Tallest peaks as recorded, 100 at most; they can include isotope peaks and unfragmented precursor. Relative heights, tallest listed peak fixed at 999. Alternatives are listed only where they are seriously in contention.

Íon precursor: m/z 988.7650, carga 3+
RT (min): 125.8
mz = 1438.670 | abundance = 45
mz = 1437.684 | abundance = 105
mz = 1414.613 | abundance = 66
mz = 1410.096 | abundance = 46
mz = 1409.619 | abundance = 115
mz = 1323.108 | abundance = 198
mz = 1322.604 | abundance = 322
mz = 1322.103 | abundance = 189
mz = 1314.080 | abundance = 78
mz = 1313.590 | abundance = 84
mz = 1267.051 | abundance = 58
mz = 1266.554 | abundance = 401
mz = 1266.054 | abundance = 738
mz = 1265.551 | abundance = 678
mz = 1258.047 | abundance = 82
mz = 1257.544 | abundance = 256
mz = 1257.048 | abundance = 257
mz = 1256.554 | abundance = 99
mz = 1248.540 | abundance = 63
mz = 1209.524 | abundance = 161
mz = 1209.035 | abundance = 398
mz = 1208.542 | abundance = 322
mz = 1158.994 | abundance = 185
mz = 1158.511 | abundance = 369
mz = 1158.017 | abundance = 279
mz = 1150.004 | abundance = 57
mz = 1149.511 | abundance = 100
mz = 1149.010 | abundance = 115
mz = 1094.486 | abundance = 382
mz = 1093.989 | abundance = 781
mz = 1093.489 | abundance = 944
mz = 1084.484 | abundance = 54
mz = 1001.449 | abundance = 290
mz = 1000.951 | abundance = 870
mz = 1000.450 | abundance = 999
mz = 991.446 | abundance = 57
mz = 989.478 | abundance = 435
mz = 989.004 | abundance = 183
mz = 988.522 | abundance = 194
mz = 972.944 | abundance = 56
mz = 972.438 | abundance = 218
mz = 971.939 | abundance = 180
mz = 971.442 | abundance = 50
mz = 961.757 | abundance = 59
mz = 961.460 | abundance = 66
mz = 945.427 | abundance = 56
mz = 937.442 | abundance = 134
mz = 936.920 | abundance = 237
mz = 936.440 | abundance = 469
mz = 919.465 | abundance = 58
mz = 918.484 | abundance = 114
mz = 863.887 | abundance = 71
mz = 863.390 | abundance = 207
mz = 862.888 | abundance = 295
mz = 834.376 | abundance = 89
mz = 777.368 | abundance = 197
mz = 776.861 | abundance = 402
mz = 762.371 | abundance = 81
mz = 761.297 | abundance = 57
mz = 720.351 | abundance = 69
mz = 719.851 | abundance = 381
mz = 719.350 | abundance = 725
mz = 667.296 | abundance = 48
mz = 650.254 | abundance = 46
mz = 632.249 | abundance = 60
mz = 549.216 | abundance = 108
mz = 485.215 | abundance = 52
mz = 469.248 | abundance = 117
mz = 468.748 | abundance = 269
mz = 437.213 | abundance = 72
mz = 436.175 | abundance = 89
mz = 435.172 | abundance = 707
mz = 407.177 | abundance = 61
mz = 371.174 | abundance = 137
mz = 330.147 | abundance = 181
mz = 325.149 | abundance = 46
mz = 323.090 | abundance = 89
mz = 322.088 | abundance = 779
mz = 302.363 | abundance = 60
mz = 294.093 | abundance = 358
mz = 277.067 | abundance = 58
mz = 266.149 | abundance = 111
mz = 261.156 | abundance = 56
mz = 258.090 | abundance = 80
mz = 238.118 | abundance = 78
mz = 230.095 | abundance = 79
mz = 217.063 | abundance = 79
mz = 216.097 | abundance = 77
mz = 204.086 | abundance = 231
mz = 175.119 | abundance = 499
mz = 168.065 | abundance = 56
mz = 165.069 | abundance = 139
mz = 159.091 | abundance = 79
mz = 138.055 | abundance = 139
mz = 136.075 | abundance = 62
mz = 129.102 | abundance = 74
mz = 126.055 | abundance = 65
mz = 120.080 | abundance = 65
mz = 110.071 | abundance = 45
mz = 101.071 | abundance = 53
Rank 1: M(ox)C(pam)INTEWGAFGDDGSLEDIRTEFDR (90%)
Modifications: oxidation on M1 and propionamide on C2
Precursor error: +1.0 ppm
Matched intensity: 82%
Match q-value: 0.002
Measured neutral mass: 2963.273 Da
Residues whose order the peaks leave open: M1-C2, A9-F10, G14-D18, I19-R20, T21-E22, F23-D24
Labelled peaks: 1000.45 y18++ | 1093.49 y19++ | 1000.95 y18++ 13C | 1093.99 y19++ 13C | 322.09 b2 | 1266.05 y22++ 13C | 719.35 y12++ | 435.17 b3 | 1265.55 y22++ | 175.12 y1 | 776.86 y13++ | 1266.55 y22++ 13C2 | 1209.04 y21++ 13C | 1094.49 y19++ 13C2 | 719.85 y12++ 13C | 1158.51 y20++ 13C | 294.09 a2 | 1208.54 y21++ | 1322.60 y23++ 13C | 862.89 y15++ | 1001.45 y18++ 13C2 | 1158.02 y20++ | 468.75 y7++ | 1257.05 y22-NH3++ | 1257.54 y22-NH3++ 13C | 972.44 y17++ 13C | 863.39 y15++ 13C | 1323.11 y23++ 13C2 | 777.37 y13++ 13C | 1322.10 y23++ | 1158.99 y20++ 13C2 | 971.94 y17++ | 1209.52 y21++ 13C2 | 371.17 b3-CH4SO | 469.25 y7++ 13C | 1149.01 y20-H2O++ | 918.48 y7-H2O | 549.22 b4 | 1437.68 y12 | 1149.51 y20-H2O++ 13C | 1256.55 y22-H2O++ | 323.09 b2 13C | 436.18 b3 13C | 834.38 y14++ | 1313.59 y23-NH3++ | 1258.05 y22-NH3++ 13C2 | 258.09 b2-CH4SO | 159.09 imm W | 1314.08 y23-NH3++ 13C | 216.10 int NT | 437.21 y3 | 863.89 y15++ 13C2 | 720.35 y12++ 13C2 | 120.08 imm F | 407.18 a3 | 632.25 b5-H2O | 1267.05 y22++ 13C3 | 919.47 y7-NH3 | 1150.00 y20-H2O++ 13C2 | 761.30 b6-H2O | 991.45 y18-H2O++ | 972.94 y17++ 13C2 | 1084.48 y19-H2O++ | 485.22 b4-CH4SO | 667.30 y5 | 650.25 b5 | 325.15 y5-H2O++ | 1438.67 y12 13C

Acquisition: Organisms in this study: Mus musculus and Rattus norvegicus. Proteins were proteolysed with trypsin. The peptide ions were fragmented by HCD.